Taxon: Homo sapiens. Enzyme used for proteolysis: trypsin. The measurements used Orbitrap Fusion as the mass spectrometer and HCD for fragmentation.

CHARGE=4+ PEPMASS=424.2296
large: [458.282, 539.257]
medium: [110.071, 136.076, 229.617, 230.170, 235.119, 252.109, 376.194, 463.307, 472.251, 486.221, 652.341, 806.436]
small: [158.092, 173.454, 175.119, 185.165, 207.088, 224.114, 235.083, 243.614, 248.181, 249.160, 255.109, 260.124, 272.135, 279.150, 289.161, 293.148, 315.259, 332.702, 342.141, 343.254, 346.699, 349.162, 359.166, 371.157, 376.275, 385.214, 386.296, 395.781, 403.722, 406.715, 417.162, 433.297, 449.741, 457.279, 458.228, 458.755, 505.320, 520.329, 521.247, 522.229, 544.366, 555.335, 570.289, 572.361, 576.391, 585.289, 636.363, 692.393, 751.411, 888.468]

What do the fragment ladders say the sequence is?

Neutral precursor mass: 1692.889 Da, from m/z 424.2296 at charge 4+.

Stepping through the y ions from the C-terminus, beginning from water plus a proton (19.018):
y1 175.119: +156.101 = R
y2 289.161: +114.042 = N
y3 376.194: +87.033 = S
y4 539.257: +163.063 = Y
y5 652.341: +113.084 = L/I
y6 751.411: +99.070 = V
y7 888.468: +137.057 = H
From the end of the y ladder to the whole peptide (MH+): 805.43 = a gap (residues unknown)

Here is the b series, read from the N-terminus and starting from a proton (1.007):
b1 343.254: +342.247 = L/I with the terminal +229.16
b2 458.282: +115.028 = D
b3 555.335: +97.053 = P
b4 692.393: +137.058 = H
b5 806.436: +114.043 = N

Calculated mass 1692.890 Da; matched peptide (tmt)-LDPHNHVLYSNR. Note that the steps do not separate L from I.

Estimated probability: 99%
Peak annotations: [(110.071, "imm H"), (136.076, "imm Y"), (158.092, "y1-NH3"), (175.119, "y1"), (224.114, "HN-CO internal"), (230.170, "cleaved tag"), (235.119, "PH internal"), (252.109, "HN internal"), (272.135, "y2-NH3"), (289.161, "y2"), (315.259, "a1"), (343.254, "b1"), (346.699, "b4++"), (349.162, "PHN internal"), (359.166, "y3-NH3"), (376.194, "y3"), (403.722, "b5++"), (458.282, "b2"), (472.251, "b6++"), (486.221, "PHNH internal"), (521.247, "y4-H2O"), (522.229, "y4-NH3"), (539.257, "y4"), (555.335, "b3"), (570.289, "y9++"), (585.289, "PHNHV internal"), (652.341, "y5"), (692.393, "b4"), (751.411, "y6"), (806.436, "b5"), (888.468, "y7")]